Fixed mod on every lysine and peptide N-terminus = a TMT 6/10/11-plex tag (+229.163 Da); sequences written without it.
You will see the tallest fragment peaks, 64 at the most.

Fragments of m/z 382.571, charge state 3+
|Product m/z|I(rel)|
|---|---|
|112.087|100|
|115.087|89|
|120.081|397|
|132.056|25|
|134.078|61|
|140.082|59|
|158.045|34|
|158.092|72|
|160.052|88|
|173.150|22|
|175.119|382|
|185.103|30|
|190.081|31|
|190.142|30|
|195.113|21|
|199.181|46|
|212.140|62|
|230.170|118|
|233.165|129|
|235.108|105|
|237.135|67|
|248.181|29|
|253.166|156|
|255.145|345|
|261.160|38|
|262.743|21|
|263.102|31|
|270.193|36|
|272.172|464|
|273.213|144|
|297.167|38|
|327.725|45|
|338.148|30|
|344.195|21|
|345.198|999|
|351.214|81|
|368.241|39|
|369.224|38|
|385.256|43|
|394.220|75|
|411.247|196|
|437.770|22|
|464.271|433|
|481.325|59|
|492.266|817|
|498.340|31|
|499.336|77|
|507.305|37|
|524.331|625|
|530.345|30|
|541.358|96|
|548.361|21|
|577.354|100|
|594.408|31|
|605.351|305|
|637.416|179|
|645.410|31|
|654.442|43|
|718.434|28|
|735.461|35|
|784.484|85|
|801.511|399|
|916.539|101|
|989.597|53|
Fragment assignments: 175.119 y1 +R, 272.172 y2 +P, 541.358 y4 +LR, 654.442 y5 +L, 327.725 y5++, 801.511 y6 +F, 345.198 b1 +D, 492.266 b2 +F, 605.351 b3 +L, 718.434 b4 +L, 437.770 b5++ +R, 158.092 y1-NH3, 255.145 y2-NH3, 411.247 y3-NH3, 524.331 y4-NH3, 637.416 y5-NH3, 784.484 y6-NH3, 464.271 a2, 577.354 a3, 233.165 int(FL-CO), 261.160 int(FL), 270.193 int(LR), 530.345 int(FLLR), 112.087 immonium R-NH3, 120.081 immonium F, 230.170 cleaved tag
Call: DFLLRPR
Probability correct: 0.99
Modified residues: only the fixed ones; Intensity explained: 77%; Backbone bonds with an ion: 6 of 6; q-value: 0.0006

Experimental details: The sample is from Canis lupus familiaris. Recorded for this sample: strain: MDCK-II. Digestion: trypsin. The measurements were made on Orbitrap Fusion Lumos.